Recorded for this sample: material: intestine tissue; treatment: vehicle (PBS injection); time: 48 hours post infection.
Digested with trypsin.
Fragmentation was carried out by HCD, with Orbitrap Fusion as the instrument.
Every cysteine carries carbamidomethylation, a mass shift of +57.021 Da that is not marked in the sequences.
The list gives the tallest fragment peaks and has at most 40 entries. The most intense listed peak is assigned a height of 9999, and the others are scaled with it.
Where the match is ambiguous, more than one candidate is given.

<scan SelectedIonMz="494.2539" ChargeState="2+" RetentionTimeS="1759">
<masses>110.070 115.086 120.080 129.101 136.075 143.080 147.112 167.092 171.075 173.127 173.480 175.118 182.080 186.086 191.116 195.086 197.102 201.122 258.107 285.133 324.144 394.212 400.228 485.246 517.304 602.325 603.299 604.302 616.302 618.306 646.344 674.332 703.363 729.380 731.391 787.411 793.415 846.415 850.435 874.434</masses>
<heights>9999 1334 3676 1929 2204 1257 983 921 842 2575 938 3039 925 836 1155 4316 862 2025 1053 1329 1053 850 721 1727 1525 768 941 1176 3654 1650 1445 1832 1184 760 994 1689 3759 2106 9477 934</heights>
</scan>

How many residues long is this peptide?
Number of residues: 9.

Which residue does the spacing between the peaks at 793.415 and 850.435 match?
The peaks are 57.020 apart, matching glycine (G) with residue mass 57.021.

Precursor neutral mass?
It comes to 986.493 Da, via (m/z − 1.00728) × 2.

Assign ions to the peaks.
175.118 [y1 +R], 517.304 [y5], 646.344 [y6 +E], 793.415 [y7 +F], 850.435 [y8 +G], 195.086 [b2 +HG], 324.144 [b3-H2O], 167.092 [a2], 485.246 [precursor-H2O++], 115.086 [internal AA-CO], 143.080 [internal AA], 173.127 [internal SI-CO], 201.122 [internal SI], 110.070 [immonium H], 120.080 [immonium F]

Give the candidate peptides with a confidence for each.
HGFEAASIR
Probability: 99%